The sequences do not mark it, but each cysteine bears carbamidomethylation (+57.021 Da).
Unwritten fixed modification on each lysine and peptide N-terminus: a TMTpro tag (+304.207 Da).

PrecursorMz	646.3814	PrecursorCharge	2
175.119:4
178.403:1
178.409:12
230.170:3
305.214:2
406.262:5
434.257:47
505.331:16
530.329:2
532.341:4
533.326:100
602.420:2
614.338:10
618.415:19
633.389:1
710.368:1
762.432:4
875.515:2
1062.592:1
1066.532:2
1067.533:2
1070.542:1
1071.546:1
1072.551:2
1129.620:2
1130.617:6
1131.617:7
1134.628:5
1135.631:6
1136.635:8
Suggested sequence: SLQEILER
Assignment confidence: 0.80
Not ruled out: something else, 0.20
Neutral mass: 1290.748 Da
Fragment matches:
b(2): 505.331
y(1): 175.119
b(4): 762.432
whole tag: 305.214
b(5): 875.515
y(4): 530.329
b(3): 633.389

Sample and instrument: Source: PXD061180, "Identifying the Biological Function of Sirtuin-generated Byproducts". Derived from Homo sapiens. Conditions of this sample: strain: HCT116; material: cell lysate; extract: soluble fraction after 48-58 °C heat gradient; multiplexed treatments: water control, O-acetyl-ADP-ribose, ADP-ribose, nicotinamide, NAD, AMP (1 mM each). Digestion protease: trypsin. The instrument was Orbitrap Fusion Lumos, and the fragmentation method was HCD.